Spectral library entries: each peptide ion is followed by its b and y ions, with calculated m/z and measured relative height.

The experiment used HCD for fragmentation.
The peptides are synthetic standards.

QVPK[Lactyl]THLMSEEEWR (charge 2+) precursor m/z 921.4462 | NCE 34
175.119/999 y1,
228.134/186 b2,
361.198/329 y2,
608.774/187 y9^2+,
619.283/191 y4,
807.883/834 y12^2+,
835.358/274 y6,
966.399/649 y7,
1079.483/503 y8,
1216.542/424 y9,
1317.589/654 y10,
1517.705/119 y11,
1614.758/742 y12

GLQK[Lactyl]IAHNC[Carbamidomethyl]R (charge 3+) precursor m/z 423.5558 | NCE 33
171.113/999 b2,
175.119/920 y1,
299.171/89 b3,
342.208/63 b6^2+,
499.287/49 b4

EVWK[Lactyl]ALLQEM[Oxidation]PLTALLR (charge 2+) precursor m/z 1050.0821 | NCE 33
175.119/464 y1,
229.118/218 b2,
288.203/170 y2,
401.287/236 y3,
415.198/109 b3,
472.324/242 y4,
573.372/263 y5,
585.314/58 b9^2+,
615.314/446 b4,
686.351/399 b5,
707.358/81 b11^2+,
783.509/999 y7,
799.435/278 b6,
912.519/132 b7,
930.544/365 y8,
1059.587/460 y9,
1169.620/89 b9,
1187.645/709 y10,
1300.729/598 y11,
1413.813/397 y12,
1484.850/308 y13